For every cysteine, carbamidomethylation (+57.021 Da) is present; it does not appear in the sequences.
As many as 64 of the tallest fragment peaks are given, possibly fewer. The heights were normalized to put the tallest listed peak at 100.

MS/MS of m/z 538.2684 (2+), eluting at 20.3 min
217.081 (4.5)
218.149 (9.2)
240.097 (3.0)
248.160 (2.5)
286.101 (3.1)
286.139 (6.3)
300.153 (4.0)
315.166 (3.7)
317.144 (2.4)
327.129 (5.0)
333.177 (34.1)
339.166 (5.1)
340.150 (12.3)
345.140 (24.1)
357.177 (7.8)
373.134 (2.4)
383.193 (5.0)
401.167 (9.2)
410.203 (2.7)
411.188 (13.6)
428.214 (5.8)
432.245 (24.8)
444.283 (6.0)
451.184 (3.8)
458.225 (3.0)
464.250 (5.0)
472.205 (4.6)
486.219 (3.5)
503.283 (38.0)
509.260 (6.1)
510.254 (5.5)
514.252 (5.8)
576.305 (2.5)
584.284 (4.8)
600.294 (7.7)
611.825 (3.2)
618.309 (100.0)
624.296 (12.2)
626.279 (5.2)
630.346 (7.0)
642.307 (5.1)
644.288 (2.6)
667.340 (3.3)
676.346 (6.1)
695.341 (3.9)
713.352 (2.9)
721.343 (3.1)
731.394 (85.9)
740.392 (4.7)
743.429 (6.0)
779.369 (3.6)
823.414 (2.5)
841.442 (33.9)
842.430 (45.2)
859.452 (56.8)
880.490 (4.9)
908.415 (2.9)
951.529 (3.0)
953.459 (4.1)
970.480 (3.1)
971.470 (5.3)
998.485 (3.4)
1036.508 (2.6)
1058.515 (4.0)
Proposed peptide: SEQLDAVDAK
Probability correct: 99%
Modified residues: none
Calculated mass: 1074.5193 Da
Explained intensity: 74%
Protein: Lrp-family transcriptional regulator (CCNA_03281, A0A0H3CCW8)
Order not fixed by the main ion series: S1-E2, A9-K10
What each peak is:
* 217.081 = b(2)
* 218.149 = y(2)
* 286.139 = internal DAV
* 300.153 = internal LDA
* 315.166 = y(3)-H2O
* 317.144 = a(3)
* 327.129 = b(3)-H2O
* 333.177 = y(3)
* 345.140 = b(3)
* 357.177 = internal QLD
* 401.167 = internal DAVD
* 428.214 = internal QLDA
* 432.245 = y(4)
* 458.225 = b(4)
* 486.219 = internal EQLD
* 503.283 = y(5)
* 600.294 = y(6)-H2O
* 618.309 = y(6)
* 626.279 = b(6)-H2O
* 644.288 = b(6)
* 731.394 = y(7)
* 841.442 = y(8)-H2O
* 842.430 = y(8)-NH3
* 859.452 = y(8)
* 970.480 = y(9)-H2O
* 971.470 = y(9)-NH3
Probably co-isolated: MKEAAEAHLGEPVTK (3+, m/z 537.61): y(2) 248.160, y(4) 444.283, y(6) 630.346, y(7) 743.429, y(8) 880.490, y(9) 951.529

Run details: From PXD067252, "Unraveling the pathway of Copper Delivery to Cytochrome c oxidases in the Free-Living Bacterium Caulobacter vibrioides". Sample source (organism): Caulobacter vibrioides NA1000. Recorded for this sample: strain: NA1000; material: whole cells. Proteins were subjected to digestion with trypsin. Spectra were acquired on timsTOF Pro.